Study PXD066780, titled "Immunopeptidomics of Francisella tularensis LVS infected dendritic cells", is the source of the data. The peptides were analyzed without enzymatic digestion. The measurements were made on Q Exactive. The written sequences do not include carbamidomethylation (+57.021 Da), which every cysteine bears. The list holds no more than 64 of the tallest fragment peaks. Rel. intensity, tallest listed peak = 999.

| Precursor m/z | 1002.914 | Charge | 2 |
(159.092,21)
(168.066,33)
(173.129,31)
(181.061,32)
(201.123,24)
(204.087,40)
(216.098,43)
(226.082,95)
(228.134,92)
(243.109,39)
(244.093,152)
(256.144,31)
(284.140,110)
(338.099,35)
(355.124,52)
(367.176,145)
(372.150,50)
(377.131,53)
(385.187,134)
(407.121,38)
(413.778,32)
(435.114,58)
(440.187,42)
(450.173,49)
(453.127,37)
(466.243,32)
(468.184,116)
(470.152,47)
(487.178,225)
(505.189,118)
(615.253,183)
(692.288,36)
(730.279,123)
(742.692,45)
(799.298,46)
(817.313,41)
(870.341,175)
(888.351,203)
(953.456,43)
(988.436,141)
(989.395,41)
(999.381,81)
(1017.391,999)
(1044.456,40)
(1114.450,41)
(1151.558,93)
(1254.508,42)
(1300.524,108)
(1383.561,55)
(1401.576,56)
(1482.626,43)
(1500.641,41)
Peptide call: GGDTHFDSAEPWTVQNED, probability 99%
Modified residues: none
Chemical formula: C85H117N23O34
Monoisotopic mass: 2003.8133 Da
Bond coverage: 11 of 17
Taxon: Mus musculus
Fragment assignments:
| m/z | ion |
|---|---|
| 377.131 | y3 |
| 505.189 | y4 |
| 988.436 | y8 |
| 468.184 | b5 |
| 615.253 | b6 |
| 730.279 | b7 |
| 817.313 | b8 |
| 888.351 | b9 |
| 1017.391 | b10 |
| 1114.450 | b11 |
| 1300.524 | b12 |
| 1401.576 | b13 |
| 1500.641 | b14 |
| 487.178 | y4-H2O |
| 450.173 | b5-H2O |
| 799.298 | b8-H2O |
| 870.341 | b9-H2O |
| 999.381 | b10-H2O |
| 1383.561 | b13-H2O |
| 692.288 | b13-H2O²⁺ |
| 1482.626 | b14-H2O |
| 440.187 | a5 |
| 989.395 | a10 |
| 173.129 | int(TV-CO) |
| 201.123 | int(TV) |
| 216.098 | int(NE-CO) |
| 226.082 | int(NE-H2O) |
| 228.134 | int(VQ) |
| 243.109 | int(QN) |
| 244.093 | int(NE) |
| 256.144 | int(PW-CO) |
| 284.140 | int(PW) |
| 367.176 | int(PWT-H2O) |
| 372.150 | int(QNE) |
| 385.187 | int(PWT) |
| 159.092 | immonium W |